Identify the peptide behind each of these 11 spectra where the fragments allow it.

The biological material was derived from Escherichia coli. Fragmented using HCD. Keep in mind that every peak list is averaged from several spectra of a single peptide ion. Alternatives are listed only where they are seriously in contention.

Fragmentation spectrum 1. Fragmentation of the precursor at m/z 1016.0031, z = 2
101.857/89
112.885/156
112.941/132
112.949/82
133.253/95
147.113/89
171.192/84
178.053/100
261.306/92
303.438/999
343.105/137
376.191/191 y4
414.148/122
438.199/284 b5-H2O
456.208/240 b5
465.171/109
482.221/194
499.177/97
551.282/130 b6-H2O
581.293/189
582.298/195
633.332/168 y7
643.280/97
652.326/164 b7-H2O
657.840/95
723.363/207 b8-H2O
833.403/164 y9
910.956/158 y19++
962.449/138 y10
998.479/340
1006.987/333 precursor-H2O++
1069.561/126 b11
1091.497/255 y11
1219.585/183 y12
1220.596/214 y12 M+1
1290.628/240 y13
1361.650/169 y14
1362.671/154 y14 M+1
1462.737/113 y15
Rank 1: Q[-17.0265]VSGTLTAAKEEAEGTVGSGR
Assignment confidence: firm, 99%
Other possibilities: none close
Formula: C83H139N25O34 | Theoretical neutral mass: 2029.9916 Da | Residues whose order the peaks leave open: Q1-V2, S3-T5, A13-E14, G15-V17, G18-R21

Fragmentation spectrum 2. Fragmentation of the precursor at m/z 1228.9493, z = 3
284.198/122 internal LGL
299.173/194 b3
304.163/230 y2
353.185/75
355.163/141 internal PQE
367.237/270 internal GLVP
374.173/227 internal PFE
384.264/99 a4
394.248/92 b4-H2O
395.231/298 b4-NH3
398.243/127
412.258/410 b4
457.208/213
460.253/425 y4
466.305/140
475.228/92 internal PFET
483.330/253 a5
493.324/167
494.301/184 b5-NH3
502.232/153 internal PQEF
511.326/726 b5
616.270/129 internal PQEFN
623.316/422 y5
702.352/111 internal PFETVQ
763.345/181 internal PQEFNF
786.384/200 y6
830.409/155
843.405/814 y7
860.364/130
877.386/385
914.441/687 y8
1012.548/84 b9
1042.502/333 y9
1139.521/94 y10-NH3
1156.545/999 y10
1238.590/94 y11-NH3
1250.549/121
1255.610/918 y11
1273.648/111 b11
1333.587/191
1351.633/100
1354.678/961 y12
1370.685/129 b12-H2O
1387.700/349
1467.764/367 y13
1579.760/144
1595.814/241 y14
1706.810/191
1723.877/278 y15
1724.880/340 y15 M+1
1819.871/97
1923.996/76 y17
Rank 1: QLGLVPQEFNFN[+0.9840]PFETVQQIVVNQAGYYGVER
Assignment confidence: fair, 65%
Other possibilities: QLGLVPQEFN[+0.9840]FNPFETVQQIVVNQAGYYGVER (speculative, 35%)
Taxon: Escherichia coli

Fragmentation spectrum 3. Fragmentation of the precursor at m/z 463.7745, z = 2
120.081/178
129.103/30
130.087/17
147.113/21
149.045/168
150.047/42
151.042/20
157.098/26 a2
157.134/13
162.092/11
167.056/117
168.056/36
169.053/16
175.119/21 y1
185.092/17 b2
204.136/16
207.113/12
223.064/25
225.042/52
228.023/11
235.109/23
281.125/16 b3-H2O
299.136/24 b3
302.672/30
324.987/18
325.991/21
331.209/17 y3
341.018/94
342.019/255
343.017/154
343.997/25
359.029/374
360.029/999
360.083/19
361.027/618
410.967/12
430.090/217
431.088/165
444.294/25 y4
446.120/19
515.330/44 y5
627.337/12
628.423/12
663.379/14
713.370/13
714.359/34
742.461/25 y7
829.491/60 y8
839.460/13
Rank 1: PSNLAIVGR
Assignment confidence: good, 90%
Other possibilities: none close
Formula: C40H71N13O12 | Theoretical neutral mass: 925.5345 Da | Taxon: Escherichia coli | Residues whose order the peaks leave open: V7-G8

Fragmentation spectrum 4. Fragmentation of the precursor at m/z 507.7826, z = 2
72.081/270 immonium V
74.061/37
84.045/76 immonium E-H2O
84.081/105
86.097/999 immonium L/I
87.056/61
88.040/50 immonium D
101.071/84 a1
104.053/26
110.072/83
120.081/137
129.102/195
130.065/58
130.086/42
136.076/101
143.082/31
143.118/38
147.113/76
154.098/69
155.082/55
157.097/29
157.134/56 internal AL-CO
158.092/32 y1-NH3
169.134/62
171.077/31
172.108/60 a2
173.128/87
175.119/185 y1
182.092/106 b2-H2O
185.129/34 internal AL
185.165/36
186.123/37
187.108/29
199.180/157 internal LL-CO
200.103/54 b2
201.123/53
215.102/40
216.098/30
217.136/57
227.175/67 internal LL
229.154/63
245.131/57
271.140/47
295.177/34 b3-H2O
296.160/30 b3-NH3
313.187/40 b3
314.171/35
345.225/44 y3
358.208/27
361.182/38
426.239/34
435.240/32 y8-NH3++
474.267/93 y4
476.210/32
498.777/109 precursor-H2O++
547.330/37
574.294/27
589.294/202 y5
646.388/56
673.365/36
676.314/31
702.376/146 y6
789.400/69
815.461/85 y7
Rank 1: QALLDEAVR
Assignment confidence: firm, 99%
Other possibilities: none close
Formula: C43H75N13O15 | Theoretical neutral mass: 1013.5506 Da | Taxon: Escherichia coli | Residues whose order the peaks leave open: Q1-A2, A7-V8

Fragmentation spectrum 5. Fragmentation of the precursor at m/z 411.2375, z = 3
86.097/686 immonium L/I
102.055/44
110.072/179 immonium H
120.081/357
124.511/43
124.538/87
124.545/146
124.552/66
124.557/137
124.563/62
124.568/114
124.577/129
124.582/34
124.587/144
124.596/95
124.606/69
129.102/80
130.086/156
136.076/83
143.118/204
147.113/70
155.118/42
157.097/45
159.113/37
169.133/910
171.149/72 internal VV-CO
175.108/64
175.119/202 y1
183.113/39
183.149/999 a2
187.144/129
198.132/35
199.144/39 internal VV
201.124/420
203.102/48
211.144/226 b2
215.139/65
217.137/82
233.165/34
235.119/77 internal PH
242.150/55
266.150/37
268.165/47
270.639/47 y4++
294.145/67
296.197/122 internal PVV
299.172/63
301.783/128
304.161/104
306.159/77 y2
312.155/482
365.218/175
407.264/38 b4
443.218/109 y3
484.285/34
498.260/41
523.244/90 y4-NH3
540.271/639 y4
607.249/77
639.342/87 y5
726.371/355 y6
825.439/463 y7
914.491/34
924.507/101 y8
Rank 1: PLPVVSVPHMR
Assignment confidence: firm, 99%
Other possibilities: none close
Formula: C56H94N16O13S | Theoretical neutral mass: 1230.6907 Da | Taxon: Escherichia coli | Residues whose order the peaks leave open: P1-L2

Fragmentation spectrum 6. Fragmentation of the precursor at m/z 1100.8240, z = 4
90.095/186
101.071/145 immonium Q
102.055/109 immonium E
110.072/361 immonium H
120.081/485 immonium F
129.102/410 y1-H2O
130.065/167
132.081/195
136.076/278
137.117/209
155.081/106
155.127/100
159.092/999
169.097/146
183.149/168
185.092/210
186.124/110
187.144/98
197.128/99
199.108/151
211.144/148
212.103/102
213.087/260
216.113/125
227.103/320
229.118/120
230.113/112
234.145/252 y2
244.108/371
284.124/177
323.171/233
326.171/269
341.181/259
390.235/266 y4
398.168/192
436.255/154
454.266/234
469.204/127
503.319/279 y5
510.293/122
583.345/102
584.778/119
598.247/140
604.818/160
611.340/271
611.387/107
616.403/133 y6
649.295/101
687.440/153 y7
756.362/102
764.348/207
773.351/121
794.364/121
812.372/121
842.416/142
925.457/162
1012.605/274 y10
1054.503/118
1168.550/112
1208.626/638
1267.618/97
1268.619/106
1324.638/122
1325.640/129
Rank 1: RDGKLTAGEMQGGCFTISSIGGLGTTHFAPIVNAPEVAILGVSK
Assignment confidence: tentative, 60%
Other possibilities: none close

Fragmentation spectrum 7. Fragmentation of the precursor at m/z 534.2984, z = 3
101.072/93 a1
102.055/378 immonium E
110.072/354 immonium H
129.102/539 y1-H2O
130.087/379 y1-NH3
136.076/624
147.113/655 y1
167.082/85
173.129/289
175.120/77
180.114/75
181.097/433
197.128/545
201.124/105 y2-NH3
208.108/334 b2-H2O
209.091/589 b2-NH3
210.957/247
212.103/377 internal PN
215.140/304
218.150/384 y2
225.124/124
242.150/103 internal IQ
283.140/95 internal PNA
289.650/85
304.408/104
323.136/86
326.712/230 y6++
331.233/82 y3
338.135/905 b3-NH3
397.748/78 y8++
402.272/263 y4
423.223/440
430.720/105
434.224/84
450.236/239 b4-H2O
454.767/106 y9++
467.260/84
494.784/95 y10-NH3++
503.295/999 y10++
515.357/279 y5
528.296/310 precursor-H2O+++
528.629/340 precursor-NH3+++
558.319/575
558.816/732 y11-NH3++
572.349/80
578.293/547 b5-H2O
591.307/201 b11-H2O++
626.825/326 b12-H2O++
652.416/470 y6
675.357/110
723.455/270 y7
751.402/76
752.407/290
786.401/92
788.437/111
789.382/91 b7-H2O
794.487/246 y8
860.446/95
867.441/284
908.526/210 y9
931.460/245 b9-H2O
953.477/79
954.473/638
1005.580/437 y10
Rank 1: QPEIQPNAAHLALAK
Assignment confidence: firm, 99%
Other possibilities: none close
Formula: C71H117N21O21 | Theoretical neutral mass: 1599.8733 Da | Taxon: Escherichia coli | Residues whose order the peaks leave open: Q1-Q5

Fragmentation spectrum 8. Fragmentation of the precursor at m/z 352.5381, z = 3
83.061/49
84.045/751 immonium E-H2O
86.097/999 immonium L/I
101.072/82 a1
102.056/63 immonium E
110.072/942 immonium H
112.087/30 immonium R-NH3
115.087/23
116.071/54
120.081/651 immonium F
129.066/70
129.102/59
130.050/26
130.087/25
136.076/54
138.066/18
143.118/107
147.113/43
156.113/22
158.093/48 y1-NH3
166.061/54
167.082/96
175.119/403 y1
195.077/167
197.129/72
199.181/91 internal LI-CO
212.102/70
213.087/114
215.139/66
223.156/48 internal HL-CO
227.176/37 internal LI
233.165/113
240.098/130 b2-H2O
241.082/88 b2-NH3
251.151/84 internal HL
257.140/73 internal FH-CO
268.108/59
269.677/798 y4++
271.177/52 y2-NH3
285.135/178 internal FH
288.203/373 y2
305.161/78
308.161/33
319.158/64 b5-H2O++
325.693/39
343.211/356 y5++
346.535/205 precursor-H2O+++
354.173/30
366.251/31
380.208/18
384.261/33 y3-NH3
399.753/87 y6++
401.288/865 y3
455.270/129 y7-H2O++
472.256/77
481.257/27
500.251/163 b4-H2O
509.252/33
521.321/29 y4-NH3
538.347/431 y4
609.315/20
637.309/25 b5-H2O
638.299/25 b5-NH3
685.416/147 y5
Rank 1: QELFHLIR
Assignment confidence: firm, 99%
Other possibilities: none close
Formula: C49H78N14O12 | Theoretical neutral mass: 1054.5924 Da | Taxon: Escherichia coli | Residues whose order the peaks leave open: Q1-E2

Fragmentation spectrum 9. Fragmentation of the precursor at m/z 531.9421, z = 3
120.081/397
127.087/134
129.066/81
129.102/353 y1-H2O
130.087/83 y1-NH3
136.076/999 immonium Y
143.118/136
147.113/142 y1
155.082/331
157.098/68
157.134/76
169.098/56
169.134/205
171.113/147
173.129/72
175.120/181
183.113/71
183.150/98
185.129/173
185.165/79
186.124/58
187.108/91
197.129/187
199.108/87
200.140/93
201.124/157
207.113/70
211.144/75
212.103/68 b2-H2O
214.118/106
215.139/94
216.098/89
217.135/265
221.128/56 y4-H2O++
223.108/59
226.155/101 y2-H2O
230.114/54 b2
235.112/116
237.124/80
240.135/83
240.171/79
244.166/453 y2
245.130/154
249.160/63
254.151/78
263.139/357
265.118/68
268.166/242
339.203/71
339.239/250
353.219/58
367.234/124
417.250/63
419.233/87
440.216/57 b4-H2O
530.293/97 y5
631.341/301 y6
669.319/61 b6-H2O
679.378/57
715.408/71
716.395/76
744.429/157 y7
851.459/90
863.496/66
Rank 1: QTDLQTYLTANTPK
Assignment confidence: good, 90%
Other possibilities: none close
Formula: C69H112N18O25 | Theoretical neutral mass: 1592.8046 Da | Taxon: Escherichia coli | Residues whose order the peaks leave open: Q1-T2, D3-Y7, A10-T12

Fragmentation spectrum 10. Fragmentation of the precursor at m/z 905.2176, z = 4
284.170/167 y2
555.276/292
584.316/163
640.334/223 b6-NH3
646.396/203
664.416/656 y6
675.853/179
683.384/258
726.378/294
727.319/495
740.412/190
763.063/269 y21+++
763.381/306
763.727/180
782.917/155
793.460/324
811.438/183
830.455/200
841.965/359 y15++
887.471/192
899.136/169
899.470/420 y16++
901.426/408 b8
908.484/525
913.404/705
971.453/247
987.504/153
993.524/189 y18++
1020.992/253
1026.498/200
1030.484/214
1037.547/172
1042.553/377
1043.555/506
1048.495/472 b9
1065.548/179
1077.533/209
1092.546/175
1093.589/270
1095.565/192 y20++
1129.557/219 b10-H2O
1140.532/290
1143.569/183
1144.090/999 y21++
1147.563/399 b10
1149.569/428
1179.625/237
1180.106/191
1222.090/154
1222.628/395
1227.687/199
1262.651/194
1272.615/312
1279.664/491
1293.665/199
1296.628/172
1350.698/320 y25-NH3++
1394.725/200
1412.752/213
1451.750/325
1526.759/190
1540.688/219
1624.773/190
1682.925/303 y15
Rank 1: QVLTSQDEFVIAPGFSTDPLEEQHSVVPGLLHK
Assignment confidence: good, 90%
Other possibilities: none close
Formula: C163H253N41O52 | Theoretical neutral mass: 3616.8413 Da | Taxon: Escherichia coli | Residues whose order the peaks leave open: Q1-E8, I11-A12, G14-F15, S16-T17, P19-V27, P28-L31, H32-K33

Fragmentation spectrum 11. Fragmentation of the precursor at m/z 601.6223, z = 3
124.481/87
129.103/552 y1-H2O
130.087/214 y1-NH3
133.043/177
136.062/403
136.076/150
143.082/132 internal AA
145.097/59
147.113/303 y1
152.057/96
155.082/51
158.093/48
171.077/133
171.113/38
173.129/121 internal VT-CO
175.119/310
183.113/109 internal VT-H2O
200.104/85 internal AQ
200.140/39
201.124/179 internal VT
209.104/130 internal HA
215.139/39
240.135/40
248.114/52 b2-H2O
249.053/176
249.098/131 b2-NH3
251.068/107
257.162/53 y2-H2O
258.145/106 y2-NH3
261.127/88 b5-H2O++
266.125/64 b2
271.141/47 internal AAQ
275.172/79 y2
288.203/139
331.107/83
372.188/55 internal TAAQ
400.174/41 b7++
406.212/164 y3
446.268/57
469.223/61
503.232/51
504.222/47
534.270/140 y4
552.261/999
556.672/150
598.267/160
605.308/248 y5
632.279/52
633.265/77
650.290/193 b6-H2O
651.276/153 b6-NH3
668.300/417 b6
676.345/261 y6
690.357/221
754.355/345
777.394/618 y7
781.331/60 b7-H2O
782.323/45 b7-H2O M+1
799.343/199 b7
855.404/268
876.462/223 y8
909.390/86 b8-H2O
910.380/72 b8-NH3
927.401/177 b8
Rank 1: QHATTEMQVTAAQMQK
Assignment confidence: firm, 99%
Other possibilities: none close
Formula: C73H123N23O26S2 | Theoretical neutral mass: 1801.8451 Da | Taxon: Escherichia coli | Residues whose order the peaks leave open: Q1-H2, A3-E6